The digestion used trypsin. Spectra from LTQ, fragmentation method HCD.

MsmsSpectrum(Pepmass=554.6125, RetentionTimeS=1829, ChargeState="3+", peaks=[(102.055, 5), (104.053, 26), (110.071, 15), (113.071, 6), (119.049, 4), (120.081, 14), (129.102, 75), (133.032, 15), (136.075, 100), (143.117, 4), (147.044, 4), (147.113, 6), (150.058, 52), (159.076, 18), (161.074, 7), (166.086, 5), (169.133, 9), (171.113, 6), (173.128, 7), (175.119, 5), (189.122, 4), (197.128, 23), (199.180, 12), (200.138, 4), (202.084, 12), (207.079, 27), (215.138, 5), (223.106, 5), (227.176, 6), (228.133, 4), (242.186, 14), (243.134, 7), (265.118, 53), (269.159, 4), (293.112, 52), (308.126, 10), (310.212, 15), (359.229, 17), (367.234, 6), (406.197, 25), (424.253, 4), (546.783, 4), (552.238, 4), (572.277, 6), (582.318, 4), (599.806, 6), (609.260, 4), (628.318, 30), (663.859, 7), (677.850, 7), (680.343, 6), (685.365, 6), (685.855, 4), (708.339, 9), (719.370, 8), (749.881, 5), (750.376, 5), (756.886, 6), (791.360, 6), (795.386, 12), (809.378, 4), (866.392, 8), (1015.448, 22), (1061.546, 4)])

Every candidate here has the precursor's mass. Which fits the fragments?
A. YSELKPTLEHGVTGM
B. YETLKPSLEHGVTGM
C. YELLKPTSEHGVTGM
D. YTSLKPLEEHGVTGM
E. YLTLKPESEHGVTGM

Choice C, YELLKPTSEHGVTGM. Counting the matched b and y ions gives 9 for A, 11 for B, 14 for C, 10 for D and 9 for E.

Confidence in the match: 99%
Explained peaks:
ion	m/z
imm E	102.055
imm M	104.053
imm H	110.071
imm Y	136.075
y1	150.058
internal TG	159.076
internal LL-CO	199.180
y2	207.079
internal EL-CO	215.138
internal LL	227.176
internal LK	242.186
internal EL	243.134
a2	265.118
b2	293.112
y3	308.126
b3	406.197
internal PTSEH	552.238
y11++	572.277
b10++	599.806
internal PTSEHG	609.260
b11++	628.318
b12++	677.850
y13++	685.365
b13-H2O++	719.370
y14++	749.881
y14++ isotope	750.376
b14++	756.886
y10	1015.448
b9	1061.546